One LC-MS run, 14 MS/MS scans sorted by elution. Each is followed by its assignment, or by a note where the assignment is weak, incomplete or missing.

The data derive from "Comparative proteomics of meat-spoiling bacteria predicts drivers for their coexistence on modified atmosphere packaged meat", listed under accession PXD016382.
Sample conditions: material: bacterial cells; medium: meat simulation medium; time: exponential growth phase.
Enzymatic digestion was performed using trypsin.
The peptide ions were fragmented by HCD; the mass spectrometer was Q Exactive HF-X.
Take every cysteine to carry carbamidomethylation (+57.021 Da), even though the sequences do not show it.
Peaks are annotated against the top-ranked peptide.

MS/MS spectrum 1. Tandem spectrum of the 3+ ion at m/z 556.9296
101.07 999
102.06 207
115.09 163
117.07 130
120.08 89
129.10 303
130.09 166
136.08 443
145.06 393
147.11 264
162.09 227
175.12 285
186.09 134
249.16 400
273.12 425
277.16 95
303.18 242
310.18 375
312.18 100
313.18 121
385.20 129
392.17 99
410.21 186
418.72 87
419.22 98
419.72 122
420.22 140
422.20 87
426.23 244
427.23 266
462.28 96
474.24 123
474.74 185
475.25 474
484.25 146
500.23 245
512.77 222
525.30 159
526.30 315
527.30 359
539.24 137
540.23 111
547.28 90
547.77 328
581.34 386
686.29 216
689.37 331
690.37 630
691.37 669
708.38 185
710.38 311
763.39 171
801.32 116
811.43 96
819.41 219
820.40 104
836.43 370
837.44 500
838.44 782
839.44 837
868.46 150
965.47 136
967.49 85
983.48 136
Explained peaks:
147.11 y1 +K
310.18 y2 +Y
581.34 y5 +GTI
710.38 y6 +E
811.43 y7 +T
868.46 y8 +G
983.48 y9 +D
136.08 b3++ +GRG
385.20 b4 +N
500.23 b5 +N(deam)
686.29 b7 +GE
801.32 b8 +D
129.10 y1-H2O
130.09 y1-NH3
965.47 y9-H2O
539.24 b6-H2O
540.23 b6-NH3
102.06 immonium E
Candidate peptides: {"GRGNN(deam)GEDGTEGTIYK": 0.95}
Monoisotopic mass: 1667.7387 Da; Source protein: Lipid II isoglutaminyl synthase (glutamine-hydrolyzing) subunit GatD (gatD, A0A2X0RZ09); Neutral mass: 1667.767 Da; Order not fixed by the main ion series: G1-G3, G6-E7, G12-I14

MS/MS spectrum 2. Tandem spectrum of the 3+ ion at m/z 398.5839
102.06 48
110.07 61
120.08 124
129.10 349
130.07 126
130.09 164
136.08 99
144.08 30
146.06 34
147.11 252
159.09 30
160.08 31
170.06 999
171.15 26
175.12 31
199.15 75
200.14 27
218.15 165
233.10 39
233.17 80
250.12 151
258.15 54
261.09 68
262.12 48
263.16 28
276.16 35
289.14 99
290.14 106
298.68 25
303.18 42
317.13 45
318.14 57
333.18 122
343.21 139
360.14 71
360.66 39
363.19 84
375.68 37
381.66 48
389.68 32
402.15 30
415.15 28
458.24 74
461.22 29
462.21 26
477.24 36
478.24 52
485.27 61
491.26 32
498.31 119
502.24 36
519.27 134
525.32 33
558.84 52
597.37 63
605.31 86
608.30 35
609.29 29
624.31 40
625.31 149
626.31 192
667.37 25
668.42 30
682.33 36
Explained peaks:
147.11 y1 +K
525.32 y4 +HQI
263.16 y4++
298.68 y5++ +A
498.31 b4
597.37 b5 +V
668.42 b6 +A
129.10 y1-H2O
130.09 y1-NH3
110.07 immonium H
Candidate peptides: {"RIIDVAHQIK with an M+1 precursor": 0.50, "anything else": 0.50}
Neutral mass: 1192.730 Da (M+1 peak)

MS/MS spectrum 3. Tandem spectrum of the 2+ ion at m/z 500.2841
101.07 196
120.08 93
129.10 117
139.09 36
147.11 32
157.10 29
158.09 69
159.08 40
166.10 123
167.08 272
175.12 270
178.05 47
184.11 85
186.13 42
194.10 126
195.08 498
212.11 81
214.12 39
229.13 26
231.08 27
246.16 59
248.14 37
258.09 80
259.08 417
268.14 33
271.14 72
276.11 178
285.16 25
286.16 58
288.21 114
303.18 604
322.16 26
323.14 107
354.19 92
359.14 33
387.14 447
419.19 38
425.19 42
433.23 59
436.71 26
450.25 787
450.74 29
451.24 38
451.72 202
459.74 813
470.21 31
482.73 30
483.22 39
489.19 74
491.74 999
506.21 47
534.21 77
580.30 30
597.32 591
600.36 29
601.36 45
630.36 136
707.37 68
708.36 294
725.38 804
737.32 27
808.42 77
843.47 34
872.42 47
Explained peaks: -
Candidate peptides: not identified
Neutral mass: 998.554 Da

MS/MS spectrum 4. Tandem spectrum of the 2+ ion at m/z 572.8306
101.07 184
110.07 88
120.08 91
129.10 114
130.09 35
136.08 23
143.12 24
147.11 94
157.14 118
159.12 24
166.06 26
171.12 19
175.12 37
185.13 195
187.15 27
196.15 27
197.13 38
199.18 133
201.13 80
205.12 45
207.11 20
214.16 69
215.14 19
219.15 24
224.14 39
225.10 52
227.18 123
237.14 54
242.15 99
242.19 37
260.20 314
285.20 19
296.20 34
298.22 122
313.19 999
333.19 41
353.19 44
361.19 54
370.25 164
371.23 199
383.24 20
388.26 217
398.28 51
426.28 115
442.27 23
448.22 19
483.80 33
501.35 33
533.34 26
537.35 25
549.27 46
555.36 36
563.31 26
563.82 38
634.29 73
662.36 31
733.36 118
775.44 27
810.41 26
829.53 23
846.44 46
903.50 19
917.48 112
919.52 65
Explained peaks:
175.12 y1 +R
333.19 y3 +SA
448.22 y4 +N(deam)
549.27 y5 +T
662.36 y6 +L
775.44 y7 +L
903.50 y8 +Q
242.15 b2 +QL
224.14 b2-H2O
353.19 b3-NH3
101.07 a1
214.16 a2
563.82 parent-H2O++
Candidate peptides: {"QLQLLTN(deam)SAR": 0.90}
Monoisotopic mass: 1143.6248 Da; Source protein: Glutamate-1-semialdehyde 2,1-aminomutase (hemL, A0A1D2KDS5); Neutral mass: 1143.647 Da; Order not fixed by the main ion series: Q1-L2, S8-A9

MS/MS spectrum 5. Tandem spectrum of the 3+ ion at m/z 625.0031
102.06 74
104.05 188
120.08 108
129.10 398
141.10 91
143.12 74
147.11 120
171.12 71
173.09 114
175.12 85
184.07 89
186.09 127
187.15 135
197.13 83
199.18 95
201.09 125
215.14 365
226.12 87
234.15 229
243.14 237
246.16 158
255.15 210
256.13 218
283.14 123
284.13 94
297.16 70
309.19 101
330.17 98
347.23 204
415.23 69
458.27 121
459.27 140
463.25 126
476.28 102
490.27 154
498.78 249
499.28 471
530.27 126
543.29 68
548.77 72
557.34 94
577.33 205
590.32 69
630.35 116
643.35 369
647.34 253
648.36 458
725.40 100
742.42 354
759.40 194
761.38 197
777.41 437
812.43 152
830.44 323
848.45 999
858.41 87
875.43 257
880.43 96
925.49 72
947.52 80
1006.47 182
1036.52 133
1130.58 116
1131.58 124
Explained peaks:
147.11 y1 +K
234.15 y2 +S
347.23 y3 +L
476.28 y4 +E
577.33 y5 +T
648.36 y6 +A
777.41 y7 +E
848.45 y8 +A
947.52 y9 +V
1131.58 y11 +N(-nh3)S
186.09 b2 +AN
415.23 b4 +KT
530.27 b5 +D
643.35 b6 +L
742.42 b7 +V
129.10 y1-H2O
458.27 y4-H2O
630.35 y6-H2O
759.40 y7-H2O
830.44 y8-H2O
297.16 b3-NH3
725.40 b7-NH3
143.12 int. VA-CO
171.12 int. VA
173.09 int. AT
201.09 int. AE
215.14 int. EL-CO
243.14 int. EL
284.13 int. VN(-nh3)S
330.17 int. TDL
102.06 immonium E
Candidate peptides: {"ANKTDLVN(-nh3)SVAEATELSK": 0.70, "anything else": 0.30}
Neutral mass: 1871.987 Da

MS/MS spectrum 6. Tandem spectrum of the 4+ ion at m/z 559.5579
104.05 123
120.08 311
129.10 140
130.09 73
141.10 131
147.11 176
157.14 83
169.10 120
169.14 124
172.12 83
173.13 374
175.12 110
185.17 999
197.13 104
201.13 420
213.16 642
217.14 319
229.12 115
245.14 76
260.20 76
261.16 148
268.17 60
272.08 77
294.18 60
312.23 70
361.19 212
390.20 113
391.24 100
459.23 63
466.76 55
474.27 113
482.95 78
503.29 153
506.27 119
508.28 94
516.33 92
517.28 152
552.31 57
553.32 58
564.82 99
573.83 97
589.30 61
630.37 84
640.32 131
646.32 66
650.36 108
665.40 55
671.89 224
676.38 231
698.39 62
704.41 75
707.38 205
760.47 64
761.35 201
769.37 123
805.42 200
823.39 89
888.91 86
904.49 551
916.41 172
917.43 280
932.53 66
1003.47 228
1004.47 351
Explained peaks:
175.12 y1 +R
361.19 y3 +AD
474.27 y4 +I
589.30 y5 +D
646.32 y6 +G
761.35 y7 +N(deam)
698.39 b6
466.76 b8++ +PH
517.28 b9++ +T
573.83 b10++ +L
630.37 b11++ +L
508.28 b9-H2O++
564.82 b10-H2O++
671.89 b12-H2O++
Candidate peptides: {"LRDEIAPHTLLTIN(deam)GDIADR with an M+1 precursor": 0.90}
Monoisotopic mass: 2233.1703 Da; Source protein: tRNA-dihydrouridine synthase (dusC, A0A1D2KS62); Neutral mass: 2234.202 Da (M+1 peak); Order not fixed by the main ion series: L1-A6, P7-H8, T12-I13, A18-D19

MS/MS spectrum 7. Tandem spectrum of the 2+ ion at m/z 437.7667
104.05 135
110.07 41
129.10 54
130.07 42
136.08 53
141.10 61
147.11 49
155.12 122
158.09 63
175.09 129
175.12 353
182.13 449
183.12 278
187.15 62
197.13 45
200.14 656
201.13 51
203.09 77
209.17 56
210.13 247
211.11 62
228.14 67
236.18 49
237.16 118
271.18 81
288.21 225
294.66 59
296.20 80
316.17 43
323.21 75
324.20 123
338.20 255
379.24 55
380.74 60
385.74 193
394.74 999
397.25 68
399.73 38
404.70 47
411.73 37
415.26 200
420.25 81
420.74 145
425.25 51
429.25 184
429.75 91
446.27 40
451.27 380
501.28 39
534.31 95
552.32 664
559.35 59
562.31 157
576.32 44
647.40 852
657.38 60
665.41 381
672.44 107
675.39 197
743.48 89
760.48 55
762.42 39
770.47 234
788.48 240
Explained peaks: -
Candidate peptides: unknown
Neutral mass: 873.519 Da

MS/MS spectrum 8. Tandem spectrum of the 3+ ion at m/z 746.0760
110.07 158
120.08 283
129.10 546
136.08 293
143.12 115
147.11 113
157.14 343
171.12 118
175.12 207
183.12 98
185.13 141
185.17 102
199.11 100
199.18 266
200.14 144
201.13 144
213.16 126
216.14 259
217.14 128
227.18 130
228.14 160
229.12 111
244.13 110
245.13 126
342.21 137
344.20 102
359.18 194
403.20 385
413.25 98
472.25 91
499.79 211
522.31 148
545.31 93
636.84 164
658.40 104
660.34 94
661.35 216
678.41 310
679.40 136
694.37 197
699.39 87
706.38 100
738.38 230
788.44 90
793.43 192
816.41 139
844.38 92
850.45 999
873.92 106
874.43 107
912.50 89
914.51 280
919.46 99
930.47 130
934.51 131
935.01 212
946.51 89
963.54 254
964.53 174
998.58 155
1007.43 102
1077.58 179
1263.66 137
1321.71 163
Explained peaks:
175.12 y1 +R
522.31 y4 +SFI
678.41 y6 +GV
793.43 y7 +D
850.45 y8 +G
963.54 y9 +I
1077.58 y10 +N
1321.71 y12 +PF
661.35 y12++
946.51 y17++
216.14 b2 +SK
344.20 b3 +Q
914.51 b8
636.84 b11++ +PFN
199.11 b2-NH3
244.13 int. GVS
359.18 int. PFN
120.08 immonium F
Candidate peptides: {"SKQVDKEVPFNIGDGVSFIR with an M+1 precursor": 0.99}
Monoisotopic mass: 2234.1695 Da; Source protein: DUF2187 domain-containing protein (BTBSAS_100007, A0A1D2KIE5); Neutral mass: 2235.206 Da (M+1 peak); Order not fixed by the main ion series: S1-K2, V4-V8, P9-F10, G15-V16, S17-I19

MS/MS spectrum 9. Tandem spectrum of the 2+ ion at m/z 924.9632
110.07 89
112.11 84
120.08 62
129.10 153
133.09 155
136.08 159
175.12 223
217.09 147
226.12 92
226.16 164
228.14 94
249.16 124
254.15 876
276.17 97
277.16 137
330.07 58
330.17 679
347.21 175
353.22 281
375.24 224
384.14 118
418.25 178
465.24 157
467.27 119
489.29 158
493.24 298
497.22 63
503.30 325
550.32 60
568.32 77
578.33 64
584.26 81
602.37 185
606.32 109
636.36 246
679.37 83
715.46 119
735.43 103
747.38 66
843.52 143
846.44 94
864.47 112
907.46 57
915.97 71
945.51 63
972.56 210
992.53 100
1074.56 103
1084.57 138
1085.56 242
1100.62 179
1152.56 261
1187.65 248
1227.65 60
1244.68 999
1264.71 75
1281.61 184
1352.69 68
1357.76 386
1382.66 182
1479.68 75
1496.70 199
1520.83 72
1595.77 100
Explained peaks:
175.12 y1 +R
276.17 y2 +T
347.21 y3 +A
418.25 y4 +A
489.29 y5 +A
636.36 y6 +F
735.43 y7 +V
864.47 y8 +E
992.53 y9 +Q
1152.56 y10 +C
1281.61 y11 +E
1382.66 y12 +T
1496.70 y13 +N
1595.77 y14 +V
254.15 b2 +(+26)-IN
353.22 b3 +V
467.27 b4 +N
568.32 b5 +T
1479.68 y13-NH3
112.11 a1
226.16 a2
120.08 immonium F
Candidate peptides: {"(+26)-INVNTECQEVFAAATR": 0.85, "anything else": 0.15}
Monoisotopic mass: 1847.8836 Da; Neutral mass: 1847.912 Da; Order not fixed by the main ion series: I1-N2

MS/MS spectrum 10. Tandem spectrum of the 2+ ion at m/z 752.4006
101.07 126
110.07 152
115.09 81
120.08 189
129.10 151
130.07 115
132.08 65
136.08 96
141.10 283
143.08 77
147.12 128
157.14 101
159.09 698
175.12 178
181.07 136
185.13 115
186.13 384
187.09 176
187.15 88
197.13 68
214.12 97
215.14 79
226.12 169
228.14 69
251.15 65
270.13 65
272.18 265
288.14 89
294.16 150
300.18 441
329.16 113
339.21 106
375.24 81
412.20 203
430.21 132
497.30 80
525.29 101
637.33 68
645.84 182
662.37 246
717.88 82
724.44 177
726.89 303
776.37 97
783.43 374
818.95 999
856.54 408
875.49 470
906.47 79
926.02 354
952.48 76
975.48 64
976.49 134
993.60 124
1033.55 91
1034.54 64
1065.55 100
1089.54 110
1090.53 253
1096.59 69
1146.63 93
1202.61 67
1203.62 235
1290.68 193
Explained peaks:
175.12 y1 +R
1089.54 y9
1202.61 y10 +I
300.18 b2 +LW
272.18 a2
159.09 immonium W
1090.53 y9 isotope
1203.62 y10 isotope
Candidate peptides: {"LWINSLENDEIR with an M+2 precursor": 0.60, "anything else": 0.40}
Neutral mass: 1502.787 Da (M+2 peak)

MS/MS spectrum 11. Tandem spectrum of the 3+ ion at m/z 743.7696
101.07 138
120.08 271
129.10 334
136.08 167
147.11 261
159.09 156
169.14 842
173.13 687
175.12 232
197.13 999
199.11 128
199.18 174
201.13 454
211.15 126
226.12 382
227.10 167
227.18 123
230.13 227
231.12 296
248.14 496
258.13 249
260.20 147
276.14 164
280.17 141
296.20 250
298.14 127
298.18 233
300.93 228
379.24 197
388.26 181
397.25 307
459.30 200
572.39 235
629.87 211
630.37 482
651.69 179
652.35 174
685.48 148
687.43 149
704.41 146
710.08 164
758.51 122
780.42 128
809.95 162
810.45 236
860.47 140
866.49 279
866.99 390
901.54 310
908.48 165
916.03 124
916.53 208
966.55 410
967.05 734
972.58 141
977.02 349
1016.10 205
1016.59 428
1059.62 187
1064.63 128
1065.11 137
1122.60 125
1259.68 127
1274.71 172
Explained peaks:
147.11 y1 +K
260.20 y2 +L
388.26 y4 +GA
459.30 y5 +A
572.39 y6 +L
685.48 y7 +I
901.54 y9 +SE
972.58 y10 +A
1059.62 y11 +S
1274.71 y14 +GSA
809.95 y17++ +TDK
866.49 y18++ +L
916.03 y19++ +V
966.55 y20++ +T
710.08 y22+++ +PV
197.13 b2 +VP
296.20 b3 +V
397.25 b4 +T
129.10 y1-H2O
379.24 b4-H2O
169.14 a2
280.17 int. PVT-H2O
298.18 int. PVT
810.45 y17++ isotope
866.99 y18++ isotope
916.53 y19++ isotope
967.05 y20++ isotope
Candidate peptides: {"VPVTVLTDKGSASASEILAGALK with an M+2 precursor": 0.99}
Monoisotopic mass: 2226.2471 Da; Neutral mass: 2228.287 Da (M+2 peak); Order not fixed by the main ion series: T7-K9, G10-A12, S15-E16, G20-A21

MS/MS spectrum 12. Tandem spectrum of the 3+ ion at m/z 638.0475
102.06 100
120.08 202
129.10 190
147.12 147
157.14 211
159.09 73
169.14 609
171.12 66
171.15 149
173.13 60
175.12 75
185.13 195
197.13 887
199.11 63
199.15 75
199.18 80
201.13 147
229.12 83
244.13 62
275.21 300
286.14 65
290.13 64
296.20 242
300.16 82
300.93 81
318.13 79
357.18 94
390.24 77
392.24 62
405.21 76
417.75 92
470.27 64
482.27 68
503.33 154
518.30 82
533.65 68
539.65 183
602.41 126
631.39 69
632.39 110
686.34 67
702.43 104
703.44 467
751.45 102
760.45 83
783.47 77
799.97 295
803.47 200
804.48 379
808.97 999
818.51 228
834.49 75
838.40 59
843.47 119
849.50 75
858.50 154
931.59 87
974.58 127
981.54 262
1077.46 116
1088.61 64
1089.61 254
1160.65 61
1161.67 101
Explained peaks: -
Candidate peptides: no confident match
Neutral mass: 1911.121 Da

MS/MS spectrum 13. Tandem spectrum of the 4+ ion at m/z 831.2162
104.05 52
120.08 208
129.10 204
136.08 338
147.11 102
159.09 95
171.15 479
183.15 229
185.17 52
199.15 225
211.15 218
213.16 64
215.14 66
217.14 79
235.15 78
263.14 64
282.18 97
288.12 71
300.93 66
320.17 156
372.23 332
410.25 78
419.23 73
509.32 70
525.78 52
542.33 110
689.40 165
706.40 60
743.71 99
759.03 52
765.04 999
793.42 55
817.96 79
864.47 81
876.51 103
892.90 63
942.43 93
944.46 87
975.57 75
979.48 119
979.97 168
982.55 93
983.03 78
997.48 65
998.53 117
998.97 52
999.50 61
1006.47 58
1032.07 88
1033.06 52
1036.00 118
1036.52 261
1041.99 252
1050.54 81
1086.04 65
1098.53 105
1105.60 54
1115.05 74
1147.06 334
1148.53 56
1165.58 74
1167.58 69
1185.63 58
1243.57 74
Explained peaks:
147.11 y1 +K
372.23 y4 +PGA
542.33 y6 +GI
689.40 y7 +F
817.96 y15++
982.55 y18++ +DTL
1032.07 y19++ +V
1105.60 y20++ +F
998.53 b10
129.10 y1-H2O
215.14 a2
120.08 immonium F
136.08 immonium Y
Candidate peptides: {"EIKPVSTGADLFVDTLINNKVDYVFGIPGAK with an M+1 precursor": 0.90}
Monoisotopic mass: 3319.7704 Da; Neutral mass: 3320.836 Da (M+1 peak); Order not fixed by the main ion series: E1-D10, D14-L16, I17-V24, G26-I27, P28-A30

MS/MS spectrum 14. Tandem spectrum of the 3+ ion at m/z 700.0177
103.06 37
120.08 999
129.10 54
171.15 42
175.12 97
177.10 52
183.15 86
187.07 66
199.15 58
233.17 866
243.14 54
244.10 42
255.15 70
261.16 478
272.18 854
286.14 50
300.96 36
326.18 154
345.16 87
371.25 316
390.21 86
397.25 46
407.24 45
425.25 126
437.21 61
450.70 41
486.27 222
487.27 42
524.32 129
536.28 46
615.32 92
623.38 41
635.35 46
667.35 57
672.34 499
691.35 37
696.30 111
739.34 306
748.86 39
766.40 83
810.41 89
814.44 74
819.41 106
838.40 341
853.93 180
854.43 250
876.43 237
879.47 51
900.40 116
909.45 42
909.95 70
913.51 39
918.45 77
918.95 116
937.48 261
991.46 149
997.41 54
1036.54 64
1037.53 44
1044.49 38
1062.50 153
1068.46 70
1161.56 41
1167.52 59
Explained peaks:
175.12 y1 +R
272.18 y2 +P
371.25 y3 +V
486.27 y4 +D
615.32 y5 +E
672.34 y6 +G
819.41 y7 +F
876.43 y8 +G
991.46 y9 +D
1062.50 y10 +A
1161.56 y11 +V
261.16 b2 +FL
390.21 b3 +E
739.34 b6 +PID(al)
838.40 b7 +V
937.48 b8 +V
1036.54 b9 +V
255.15 y2-NH3
1044.49 y10-H2O
233.17 a2
810.41 a7
171.15 int. VV-CO
187.07 int. AD
199.15 int. VV
243.14 int. LE
244.10 int. ADG
286.14 int. VAD
120.08 immonium F
Candidate peptides: {"FLEPIDVVVADGFGEDVPR + an aluminium ion in place of three protons (+23.958 Da) (site open)": 0.90}
Source protein: Phosphoglycerate kinase (pgk, A0A1D2KJJ8); Neutral mass: 2097.031 Da